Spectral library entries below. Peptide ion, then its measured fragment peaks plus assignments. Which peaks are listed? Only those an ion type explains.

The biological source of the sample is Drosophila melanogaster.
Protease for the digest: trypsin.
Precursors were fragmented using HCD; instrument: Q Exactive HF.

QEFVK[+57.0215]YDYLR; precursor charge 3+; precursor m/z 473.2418
101.072; 71 = a1 / 102.055; 30 = imm(E) / 120.081; 1000 = imm(F) / 136.076; 628 = imm(Y) / 158.093; 41 = y1-17
175.119; 367 = y1 / 219.150; 200 = int. FV-28 / 230.114; 37 = a2 / 240.098; 168 = b2-18 / 241.081; 112 = b2-17
247.146; 35 = int. FV / 251.103; 40 = int. YD-28 / 279.096; 83 = int. YD / 288.202; 181 = y2 / 387.166; 190 = b3-18
388.153; 95 = b3-17 / 426.717; 105 = b6^2+ / 451.266; 631 = y3 / 457.741; 418 = y6^2+ / 464.213; 87 = int. K[+57.0215]YD
467.237; 76 = precursor-18^3+ / 467.571; 86 = precursor-17^3+ / 475.223; 46 = b7-18^2+ / 486.234; 109 = b4-18 / 507.278; 146 = y7^2+
566.293; 668 = y4 / 580.809; 99 = y8^2+ / 712.336; 29 = y5-17 / 729.357; 899 = y5 / 914.473; 267 = y6
Estimated probability: 90%

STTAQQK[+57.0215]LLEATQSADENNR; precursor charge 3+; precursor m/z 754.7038
161.092; 53 = a2 / 171.076; 55 = b2-18 / 173.092; 80 = int. TA / 175.119; 70 = y1 / 189.088; 89 = b2
212.103; 51 = int. TQ-18 / 230.114; 94 = int. TQ / 243.133; 54 = int. LE / 272.123; 176 = b3-18 / 283.139; 45 = int. TAQ-18
289.162; 28 = y2 / 290.135; 26 = b3 / 301.151; 48 = int. TAQ / 343.160; 99 = b4-18 / 403.203; 149 = y3
532.247; 360 = y4 / 570.311; 40 = b10-18^2+ / 579.310; 26 = b10^2+ / 617.291; 60 = b6 / 647.273; 367 = y5
718.311; 457 = y6 / 785.381; 25 = b7-17 / 787.328; 50 = y7-18 / 788.323; 56 = y7-17 / 802.404; 52 = b7
805.343; 1000 = y7 / 915.480; 197 = b8 / 933.403; 295 = y8 / 1028.579; 162 = b9 / 1034.450; 293 = y9
1087.476; 67 = y10-18 / 1105.487; 217 = y10 / 1157.610; 106 = b10 / 1216.522; 54 = y11-18 / 1228.653; 24 = b11
1234.531; 142 = y11 / 1347.624; 75 = y12
Estimated probability: 90%

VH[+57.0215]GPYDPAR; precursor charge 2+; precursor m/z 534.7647
110.072; 98 = imm(H) / 136.076; 58 = imm(Y) / 158.092; 33 = y1-17 / 169.097; 30 = int. PA / 175.119; 311 = y1
294.155; 216 = b2 / 323.181; 18 = a3 / 325.199; 35 = y3-18 / 326.181; 56 = y3-17 / 343.209; 1000 = y3
351.178; 81 = b3 / 485.229; 117 = y8^2+ / 583.296; 35 = a5 / 611.297; 53 = b5 / 718.347; 32 = y6
726.321; 666 = b6 / 775.372; 110 = y7
Estimated probability: 90%